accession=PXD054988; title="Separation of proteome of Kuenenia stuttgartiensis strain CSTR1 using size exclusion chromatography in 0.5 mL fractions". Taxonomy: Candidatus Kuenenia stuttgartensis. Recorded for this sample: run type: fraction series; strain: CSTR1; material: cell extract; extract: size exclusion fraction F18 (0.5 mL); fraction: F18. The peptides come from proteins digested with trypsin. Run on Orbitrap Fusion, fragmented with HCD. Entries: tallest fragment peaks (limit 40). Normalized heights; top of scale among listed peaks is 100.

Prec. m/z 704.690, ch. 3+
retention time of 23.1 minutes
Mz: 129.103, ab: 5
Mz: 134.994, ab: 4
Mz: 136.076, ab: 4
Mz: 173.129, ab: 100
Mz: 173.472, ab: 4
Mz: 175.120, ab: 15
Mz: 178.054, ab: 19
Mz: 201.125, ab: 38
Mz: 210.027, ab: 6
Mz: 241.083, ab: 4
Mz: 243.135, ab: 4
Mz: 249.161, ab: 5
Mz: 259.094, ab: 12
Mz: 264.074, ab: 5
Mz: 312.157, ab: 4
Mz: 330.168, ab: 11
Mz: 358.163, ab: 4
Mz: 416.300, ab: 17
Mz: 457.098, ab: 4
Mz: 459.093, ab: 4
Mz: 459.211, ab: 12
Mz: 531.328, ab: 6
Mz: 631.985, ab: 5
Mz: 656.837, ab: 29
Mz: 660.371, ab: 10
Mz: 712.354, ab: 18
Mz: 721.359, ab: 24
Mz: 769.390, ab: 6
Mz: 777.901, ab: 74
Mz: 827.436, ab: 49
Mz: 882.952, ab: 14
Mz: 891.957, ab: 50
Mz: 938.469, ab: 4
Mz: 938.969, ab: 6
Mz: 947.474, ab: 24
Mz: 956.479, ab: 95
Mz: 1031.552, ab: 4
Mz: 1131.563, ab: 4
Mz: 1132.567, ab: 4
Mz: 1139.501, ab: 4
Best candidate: SLEEVLESH(cam)GSNIEDLKR
Confidence in the match: 70%
Other candidates: none
Measured neutral mass: 2111.048 Da
Interpreted peaks: a2 (173.129) | y16++ (956.479) | y13++ (777.901) | y15++ (891.957) | y14++ (827.436) | b2 (201.125) | y11++ (656.837) | y16-H2O++ (947.474) | y12++ (721.359) | y12-H2O++ (712.354) | y3 (416.300) | y1 (175.120) | y15-H2O++ (882.952) | b4 (459.211) | internal EE (259.094) | b3 (330.168) | y5 (660.371) | y4 (531.328) | y13-NH3++ (769.390) | internal EEV (358.163) | internal EE-H2O (241.083) | b3-H2O (312.157) | y9 (1031.552) | internal LE (243.135)